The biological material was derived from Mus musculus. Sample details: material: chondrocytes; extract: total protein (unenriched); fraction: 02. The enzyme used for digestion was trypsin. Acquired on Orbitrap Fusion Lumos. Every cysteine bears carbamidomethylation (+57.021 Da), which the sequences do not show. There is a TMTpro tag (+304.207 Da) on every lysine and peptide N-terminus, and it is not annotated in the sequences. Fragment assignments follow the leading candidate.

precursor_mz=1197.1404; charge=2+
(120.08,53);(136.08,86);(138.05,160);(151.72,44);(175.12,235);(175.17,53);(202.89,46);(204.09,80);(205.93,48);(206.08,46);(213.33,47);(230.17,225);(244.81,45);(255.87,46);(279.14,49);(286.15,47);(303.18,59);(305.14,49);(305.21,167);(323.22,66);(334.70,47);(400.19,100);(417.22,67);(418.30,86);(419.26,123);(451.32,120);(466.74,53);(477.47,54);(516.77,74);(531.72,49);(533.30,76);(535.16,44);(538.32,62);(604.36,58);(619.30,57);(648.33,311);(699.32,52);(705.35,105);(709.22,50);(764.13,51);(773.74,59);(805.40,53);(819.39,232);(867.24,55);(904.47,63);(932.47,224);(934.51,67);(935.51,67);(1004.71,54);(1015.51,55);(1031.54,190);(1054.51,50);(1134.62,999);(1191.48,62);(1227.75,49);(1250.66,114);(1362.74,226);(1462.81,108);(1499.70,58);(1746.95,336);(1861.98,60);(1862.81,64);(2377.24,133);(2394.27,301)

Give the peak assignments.
imm(Y) 136.08, y1 175.12, y2-NH3 286.15, y2 303.18, intact tag 305.21, y3-NH3 400.19, y3 417.22, b1 419.26, b2 533.30, b3 648.33, b4 705.35, b5 819.39, a6 904.47, b6 932.47, y7 934.51, y7 iso1 935.51, b7 1031.54, y9 1134.62, y11 1362.74

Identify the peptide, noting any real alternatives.
1) NNDGNLVIDSLLQYINQR - secure, 99%

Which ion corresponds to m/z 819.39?
The peak at m/z 819.39 is assigned to b5, which represents the first 5 residues (NNDGN), charge 1+.

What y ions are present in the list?
y1, y2, y3, y7, y9 and y11.

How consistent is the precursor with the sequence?
The mass error is -0.4 ppm, as the calculated m/z is 1197.1408.